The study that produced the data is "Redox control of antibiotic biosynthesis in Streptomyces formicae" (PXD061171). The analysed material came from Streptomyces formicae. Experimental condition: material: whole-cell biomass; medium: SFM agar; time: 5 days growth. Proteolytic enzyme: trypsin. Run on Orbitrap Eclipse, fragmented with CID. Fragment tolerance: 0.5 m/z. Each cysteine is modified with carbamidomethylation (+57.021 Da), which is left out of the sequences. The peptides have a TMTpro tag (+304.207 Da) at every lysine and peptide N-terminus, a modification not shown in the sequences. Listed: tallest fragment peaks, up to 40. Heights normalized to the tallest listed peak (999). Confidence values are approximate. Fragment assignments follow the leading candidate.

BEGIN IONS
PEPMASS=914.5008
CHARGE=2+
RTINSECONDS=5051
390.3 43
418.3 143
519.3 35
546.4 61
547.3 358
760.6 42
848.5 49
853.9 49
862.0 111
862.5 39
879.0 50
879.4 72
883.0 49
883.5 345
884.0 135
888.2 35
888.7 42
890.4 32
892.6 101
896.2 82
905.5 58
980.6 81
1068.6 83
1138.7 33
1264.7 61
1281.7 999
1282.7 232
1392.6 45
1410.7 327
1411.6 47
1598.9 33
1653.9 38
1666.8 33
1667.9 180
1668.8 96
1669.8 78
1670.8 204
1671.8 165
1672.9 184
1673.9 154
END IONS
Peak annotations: 546.4 [y5+]; 760.6 [y7+ +TL]; 980.6 [y9+ +GY]; 1281.7 [y12+ +PGF]; 1410.7 [y13+ +E]; 418.3 [b1+ +L]; 547.3 [b2+ +E]; 848.5 [b5+ +PGF]; 1068.6 [b7+ +GY]; 1653.9 [b13+]; 1392.6 [y13-H2O+]; 390.3 [a1+]; 519.3 [a2+]; 1411.6 [y13+ isotope]
Call: LEPGFGYTLGNSLR
Probability correct: 99%
PTMs: only the fixed ones; Formula: C77[13C]7H131N19[15N]2O24; Cleavages seen: 6 of 13; Measured neutral mass: 1826.987 Da; Specificity: one end was not made by the enzyme